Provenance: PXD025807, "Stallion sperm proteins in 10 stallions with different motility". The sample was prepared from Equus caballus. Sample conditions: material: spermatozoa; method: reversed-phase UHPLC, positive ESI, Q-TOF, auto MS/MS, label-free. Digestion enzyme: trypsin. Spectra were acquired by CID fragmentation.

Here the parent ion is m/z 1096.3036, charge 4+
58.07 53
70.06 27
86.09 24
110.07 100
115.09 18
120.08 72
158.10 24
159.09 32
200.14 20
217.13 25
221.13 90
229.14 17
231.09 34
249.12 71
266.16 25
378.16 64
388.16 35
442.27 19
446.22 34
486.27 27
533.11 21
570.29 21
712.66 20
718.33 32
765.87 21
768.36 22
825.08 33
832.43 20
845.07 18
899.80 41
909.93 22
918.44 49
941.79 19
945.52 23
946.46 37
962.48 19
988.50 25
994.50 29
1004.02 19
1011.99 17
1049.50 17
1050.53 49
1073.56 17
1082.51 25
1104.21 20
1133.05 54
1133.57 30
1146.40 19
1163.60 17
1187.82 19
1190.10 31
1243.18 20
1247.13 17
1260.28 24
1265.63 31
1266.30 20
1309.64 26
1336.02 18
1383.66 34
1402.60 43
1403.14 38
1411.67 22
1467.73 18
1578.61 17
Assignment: TFEPLPFLQFINLGC[Carbamidomethyl]NLLTELSFGTFQAWHGMQFLHK (90%)
Modifications: carbamidomethylation on C15; Chemical formula: C208H301N49O52S2; Error: -0.1 ppm; Matched intensity: 41%; Cleavages seen: 9 of 36; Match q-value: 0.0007; Protein match: LRRC37A/B like protein 1 C-terminal domain-containing protein (LOC100063851, A0A9L0T5T2); Position in protein: 1184-1220; Taxon: Equus caballus; Measured neutral mass: 4381.185 Da; Residues whose order the peaks leave open: T1-F2, P4-L5, P6-F7, F10-L13, G14-L18, E20-K37
Explained peaks: {"1082.51": "y18^2", "1133.05": "y19^2", "1411.67": "y24^2", "1265.63": "y32^3", "249.12": "b2", "378.16": "b3", "832.43": "b7", "945.52": "b8", "1073.56": "b9", "1403.14": "y24-NH3^2", "570.29": "b5-H2O", "221.13": "a2", "388.16": "internal C[Carbamidomethyl]NL", "486.27": "internal PFLQ", "70.06": "imm. P", "86.09": "imm. L/I", "110.07": "imm. H", "120.08": "imm. F", "159.09": "imm. W"}